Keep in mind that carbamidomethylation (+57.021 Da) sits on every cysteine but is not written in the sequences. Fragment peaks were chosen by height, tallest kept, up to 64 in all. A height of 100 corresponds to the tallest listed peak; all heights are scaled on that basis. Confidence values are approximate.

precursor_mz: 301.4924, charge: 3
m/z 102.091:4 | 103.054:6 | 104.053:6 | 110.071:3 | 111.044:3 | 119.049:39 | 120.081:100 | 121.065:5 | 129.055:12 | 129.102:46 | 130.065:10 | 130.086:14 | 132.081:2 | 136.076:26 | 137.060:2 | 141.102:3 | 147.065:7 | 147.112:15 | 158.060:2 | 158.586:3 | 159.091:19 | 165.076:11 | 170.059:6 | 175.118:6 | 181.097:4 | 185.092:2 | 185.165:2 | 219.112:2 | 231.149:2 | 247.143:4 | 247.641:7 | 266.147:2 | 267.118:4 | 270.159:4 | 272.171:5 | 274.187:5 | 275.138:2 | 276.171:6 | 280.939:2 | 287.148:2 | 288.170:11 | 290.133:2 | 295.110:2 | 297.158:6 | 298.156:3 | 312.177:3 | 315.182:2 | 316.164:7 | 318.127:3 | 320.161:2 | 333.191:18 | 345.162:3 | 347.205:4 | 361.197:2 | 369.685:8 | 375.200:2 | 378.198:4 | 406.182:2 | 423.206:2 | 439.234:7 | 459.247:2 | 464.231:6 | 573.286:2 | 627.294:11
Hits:
* FKYMWK (very high, 99%)
Mass error: +3.7 ppm
Explained intensity: 60%
Cleavages seen: 5 of 5
Species: Homo sapiens
Neutral mass: 901.455 Da
Order taken from the database: none
Interpreted peaks: {"120.081": "immonium F", "129.102": "y1-H2O", "136.076": "immonium Y", "159.091": "immonium W", "333.191": "y2", "147.112": "y1", "130.086": "y1-NH3", "627.294": "y4", "369.685": "y5-NH3++", "316.164": "y2-NH3", "439.234": "b3", "464.231": "y3", "104.053": "immonium M", "276.171": "b2", "378.198": "y5++", "267.118": "internal-YM-CO", "158.586": "y2-NH3++", "318.127": "internal-MW", "295.110": "internal-YM", "315.182": "y2-H2O", "290.133": "internal-MW-CO", "423.206": "internal-KYM"}

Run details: The sample originates from Homo sapiens. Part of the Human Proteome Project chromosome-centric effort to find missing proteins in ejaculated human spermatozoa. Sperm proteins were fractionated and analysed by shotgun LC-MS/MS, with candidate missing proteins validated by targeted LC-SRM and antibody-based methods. Sample conditions: material: ejaculated spermatozoa. Digested with trypsin. The fragments were produced by HCD.